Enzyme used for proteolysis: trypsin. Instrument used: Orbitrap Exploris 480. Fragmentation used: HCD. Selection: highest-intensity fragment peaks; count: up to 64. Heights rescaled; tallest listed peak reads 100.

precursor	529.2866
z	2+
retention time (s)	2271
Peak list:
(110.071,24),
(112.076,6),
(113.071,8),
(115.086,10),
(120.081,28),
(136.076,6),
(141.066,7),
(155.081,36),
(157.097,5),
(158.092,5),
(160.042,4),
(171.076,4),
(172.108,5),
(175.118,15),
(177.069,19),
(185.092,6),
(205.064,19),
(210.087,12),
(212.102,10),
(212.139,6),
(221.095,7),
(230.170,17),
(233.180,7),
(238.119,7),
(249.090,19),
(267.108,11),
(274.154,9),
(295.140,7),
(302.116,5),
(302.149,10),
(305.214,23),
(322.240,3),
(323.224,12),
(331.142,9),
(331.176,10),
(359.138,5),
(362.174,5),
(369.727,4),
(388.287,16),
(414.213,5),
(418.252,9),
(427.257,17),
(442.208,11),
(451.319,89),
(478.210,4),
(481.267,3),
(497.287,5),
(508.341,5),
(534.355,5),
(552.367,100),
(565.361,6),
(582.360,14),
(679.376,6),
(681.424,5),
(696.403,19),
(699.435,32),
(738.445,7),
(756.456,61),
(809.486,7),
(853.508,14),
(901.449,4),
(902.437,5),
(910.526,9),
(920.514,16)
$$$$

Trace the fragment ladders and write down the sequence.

Neutral mass 1056.559 Da (precursor m/z 529.2866, 2+).

y series from the C-terminal end, starting value H2O + H+ (19.018):
y1 451.319: +432.301 = K(+304.21)
y2 552.367: +101.048 = T
y3 699.435: +147.068 = F
y4 756.456: +57.021 = G
y5 853.508: +97.052 = P
y6 910.526: +57.018 = G
Subtracting the last y ion from MH+: 147.04 = M(+15.99)

The b series goes from the N-terminus, and its starting value is a proton (1.007):
b2 205.064: +204.057 = a gap that fits G + M(+15.99) (order open)
b3 302.116: +97.052 = P
b4 359.138: +57.022 = G
Interval from the last b ion to the full peptide (MH+ less H2O): 680.42 = an unassigned stretch

Calculated mass 1056.560 Da; matched peptide M[Oxidation]GPGFTK[TMTpro].

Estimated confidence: 0.99
What each peak is: 120.081 Imm-F; 141.066 b2-CH4SO; 155.081 internal GP; 177.069 a2; 205.064 b2; 212.102 internal GPG; 238.119 b3-CH4SO; 295.140 b4-CH4SO; 302.116 b3; 302.149 internal PGF; 305.214 whole tag; 331.142 a4; 359.138 b4; 369.727 y4-H2O++; 418.252 y5-H2O++; 427.257 y5++; 442.208 b5-CH4SO; 451.319 y1; 497.287 parent-CH4SO++; 534.355 y2-H2O; 552.367 y2; 681.424 y3-H2O; 699.435 y3; 738.445 y4-H2O; 756.456 y4; 853.508 y5; 910.526 y6